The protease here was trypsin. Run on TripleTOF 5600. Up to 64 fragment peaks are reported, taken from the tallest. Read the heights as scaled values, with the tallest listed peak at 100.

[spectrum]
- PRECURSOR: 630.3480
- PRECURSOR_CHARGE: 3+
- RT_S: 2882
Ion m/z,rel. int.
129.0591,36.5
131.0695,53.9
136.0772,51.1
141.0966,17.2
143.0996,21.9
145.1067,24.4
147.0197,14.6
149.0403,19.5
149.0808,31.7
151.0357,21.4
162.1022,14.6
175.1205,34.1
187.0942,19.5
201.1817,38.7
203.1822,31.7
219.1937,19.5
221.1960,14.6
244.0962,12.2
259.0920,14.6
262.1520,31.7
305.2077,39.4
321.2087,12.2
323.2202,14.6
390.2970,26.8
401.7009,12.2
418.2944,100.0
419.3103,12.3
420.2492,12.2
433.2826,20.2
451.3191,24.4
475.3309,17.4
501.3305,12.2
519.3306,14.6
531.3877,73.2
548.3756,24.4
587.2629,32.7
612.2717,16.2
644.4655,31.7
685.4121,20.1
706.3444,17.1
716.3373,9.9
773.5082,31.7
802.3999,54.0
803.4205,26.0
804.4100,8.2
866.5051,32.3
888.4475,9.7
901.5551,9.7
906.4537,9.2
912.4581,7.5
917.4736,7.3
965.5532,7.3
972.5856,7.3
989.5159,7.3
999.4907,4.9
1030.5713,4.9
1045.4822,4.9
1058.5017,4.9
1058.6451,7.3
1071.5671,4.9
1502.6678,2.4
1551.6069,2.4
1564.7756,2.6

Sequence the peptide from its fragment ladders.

The precursor appears at m/z 630.3480 with charge 3+; its neutral mass is 1888.022 Da.

y series, reading in from the C-terminus, initial value water plus a proton (19.018):
y1 175.1205: +156.1027 = R
y2 262.1520: +87.0315 = S
y(n) 802.3999: +540.2479 = a stretch of undetermined residues
y(n) 1045.4822: +243.0823 = maybe D + Q, or E + N, or G + W; order not shown
Delta (MH+ - last y): 843.55 = a stretch of undetermined residues

Series: b; read from: N-terminus; start: a proton (1.007):
b1 418.2944: +417.2871 = L/I with the terminal +304.21
b2 531.3877: +113.0933 = L/I
b3 644.4655: +113.0778 = L/I
b4 773.5082: +129.0427 = E
b(n) 901.5551: +128.0469 = maybe Q, or A + G; order not shown
b(n) 972.5856: +71.0305 = A

Joining the ladders at b 773.5082 and y 1045.4822: 71.05 = A
Joining the ladders at b 901.5551 and y 1045.4822: 57.00 = G
Joining the ladders at b 972.5856 and y 802.3999: 115.05 = D

Reading, N- to C-terminus: [iTRAQ8plex]-LLLEAGAD(540.2479 Da)SR (unresolved stretches are given as masses). L is written for L/I.

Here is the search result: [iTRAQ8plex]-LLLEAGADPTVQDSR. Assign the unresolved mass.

PTVQD accounts for the 540.2479 gap (calc. 540.254).
Its calculated mass is 1888.021 Da, and the precursor gives 1888.022.

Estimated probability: 0.99
Fragment ions:
b1: 418.2944
b2: 531.3877
y7: 802.3999
y1: 175.1205
y2: 262.1520
b3: 644.4655
b4: 773.5082
a1: 390.2970
y7++: 401.7009
b6: 901.5551
b7: 972.5856
y10: 1045.4822